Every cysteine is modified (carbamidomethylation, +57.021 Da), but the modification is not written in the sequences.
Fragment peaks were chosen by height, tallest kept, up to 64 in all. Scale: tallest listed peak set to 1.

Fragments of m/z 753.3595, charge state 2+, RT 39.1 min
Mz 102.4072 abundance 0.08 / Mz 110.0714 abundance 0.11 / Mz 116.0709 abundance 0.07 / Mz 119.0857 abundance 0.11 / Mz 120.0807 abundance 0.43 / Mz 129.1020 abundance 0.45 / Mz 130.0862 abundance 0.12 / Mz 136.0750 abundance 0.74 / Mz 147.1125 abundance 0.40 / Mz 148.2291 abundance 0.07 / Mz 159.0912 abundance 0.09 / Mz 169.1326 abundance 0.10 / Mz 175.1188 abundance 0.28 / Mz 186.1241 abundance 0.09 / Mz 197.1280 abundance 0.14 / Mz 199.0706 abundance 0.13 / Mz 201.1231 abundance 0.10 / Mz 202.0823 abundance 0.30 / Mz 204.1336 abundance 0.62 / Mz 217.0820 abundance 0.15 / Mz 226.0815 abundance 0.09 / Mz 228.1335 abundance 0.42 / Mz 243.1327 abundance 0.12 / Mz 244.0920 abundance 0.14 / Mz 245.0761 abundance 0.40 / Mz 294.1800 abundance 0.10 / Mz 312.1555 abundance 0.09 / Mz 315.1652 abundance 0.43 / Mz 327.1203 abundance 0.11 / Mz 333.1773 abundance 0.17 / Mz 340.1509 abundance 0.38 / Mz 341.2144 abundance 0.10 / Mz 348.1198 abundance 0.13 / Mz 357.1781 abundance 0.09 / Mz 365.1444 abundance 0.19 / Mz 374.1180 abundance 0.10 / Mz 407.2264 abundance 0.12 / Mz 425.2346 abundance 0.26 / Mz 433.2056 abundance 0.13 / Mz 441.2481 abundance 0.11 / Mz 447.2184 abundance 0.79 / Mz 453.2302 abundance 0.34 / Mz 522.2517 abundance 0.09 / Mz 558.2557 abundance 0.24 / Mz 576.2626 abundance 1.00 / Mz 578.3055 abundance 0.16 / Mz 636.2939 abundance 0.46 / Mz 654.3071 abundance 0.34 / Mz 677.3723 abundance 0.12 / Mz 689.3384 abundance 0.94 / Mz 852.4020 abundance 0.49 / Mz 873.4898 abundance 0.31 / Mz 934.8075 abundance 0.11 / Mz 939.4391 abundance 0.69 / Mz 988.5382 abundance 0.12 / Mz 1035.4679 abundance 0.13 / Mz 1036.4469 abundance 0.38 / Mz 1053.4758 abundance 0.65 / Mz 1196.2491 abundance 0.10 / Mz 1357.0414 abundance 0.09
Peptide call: (pyro)-QDLLNSYIENEGK (prob. 99%)
Modified residues: cyclisation to pyroglutamate on the N-terminus | Elemental formula: C65H100N16O25 | Error: -0.1 ppm | Cleavages seen: 10 of 12 | Protein: Heat shock 70 kDa protein 4L (HSPA4L, O95757) | Location: 594-606 | Measured neutral mass: 1504.704 Da
Assigned peaks:
y1-H2O 129.1020
y1-NH3 130.0862
immonium Y 136.0750
y1 147.1125
y2-H2O 186.1241
a2 199.0706
int NS 202.0823
y2 204.1336
int EN-H2O 226.0815
int LN 228.1335
int IE 243.1327
int EN 244.0920
a3 312.1555
y3-H2O 315.1652
y3 333.1773
b3 340.1509
int LLN 341.2144
int IEN 357.1781
int NSY 365.1444
a4 425.2346
y4 447.2184
b4 453.2302
y5-H2O 558.2557
y5 576.2626
b6-H2O 636.2939
b6 654.3071
y6 689.3384
y7 852.4020
y8 939.4391
y9-H2O 1035.4679
y9-NH3 1036.4469
y9 1053.4758

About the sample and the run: The material is from Homo sapiens. Sample details: run type: fraction series; material: post-mortem brain tissue; clinical group: dementia; fraction: ERLIC fraction 15. Peptides were fragmented with HCD.